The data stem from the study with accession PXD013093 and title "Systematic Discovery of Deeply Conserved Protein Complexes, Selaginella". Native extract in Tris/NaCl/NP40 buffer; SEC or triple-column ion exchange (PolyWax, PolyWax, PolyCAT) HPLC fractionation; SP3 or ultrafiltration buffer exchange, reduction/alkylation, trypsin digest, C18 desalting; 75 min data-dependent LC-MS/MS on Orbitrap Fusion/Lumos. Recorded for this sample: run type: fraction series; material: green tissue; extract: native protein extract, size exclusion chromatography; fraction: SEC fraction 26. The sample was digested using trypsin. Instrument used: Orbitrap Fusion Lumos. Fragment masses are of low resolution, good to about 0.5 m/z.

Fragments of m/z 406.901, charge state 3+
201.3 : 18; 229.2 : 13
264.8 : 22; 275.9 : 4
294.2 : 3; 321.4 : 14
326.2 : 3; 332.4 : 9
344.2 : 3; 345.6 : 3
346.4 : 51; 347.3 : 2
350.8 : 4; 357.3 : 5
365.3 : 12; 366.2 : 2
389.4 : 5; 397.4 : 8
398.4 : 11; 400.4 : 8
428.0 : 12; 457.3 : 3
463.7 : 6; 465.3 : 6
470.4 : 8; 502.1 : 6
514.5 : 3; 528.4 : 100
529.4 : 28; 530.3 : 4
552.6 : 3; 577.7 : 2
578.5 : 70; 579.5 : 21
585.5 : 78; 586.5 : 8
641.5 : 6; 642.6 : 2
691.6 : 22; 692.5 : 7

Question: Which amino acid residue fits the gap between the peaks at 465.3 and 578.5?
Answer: The residue matching the gap of 113.2 is leucine or isoleucine (L/I), residue mass 113.1.

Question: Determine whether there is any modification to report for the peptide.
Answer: Nope.

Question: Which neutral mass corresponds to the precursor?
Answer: The calculation (m/z − 1.00728) × 3 returns 1217.681 Da.

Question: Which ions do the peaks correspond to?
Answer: 264.8: y4²⁺ | 294.2: y2 | 321.4: y5²⁺ | 346.4: b6²⁺ | 365.3: y3 | 366.2: y3 13C | 428.0: b7²⁺ | 465.3: b4 | 528.4: y4 | 529.4: y4 13C | 578.5: b5 | 579.5: b5 13C | 641.5: y5 | 642.6: y5 13C | 691.6: b6 | 692.5: b6 13C

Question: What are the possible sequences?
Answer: VHVEIIYAFK
How sure: confident

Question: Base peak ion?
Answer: The peak at m/z 528.4 is y4: the last 4 residues (YAFK), charge 1+.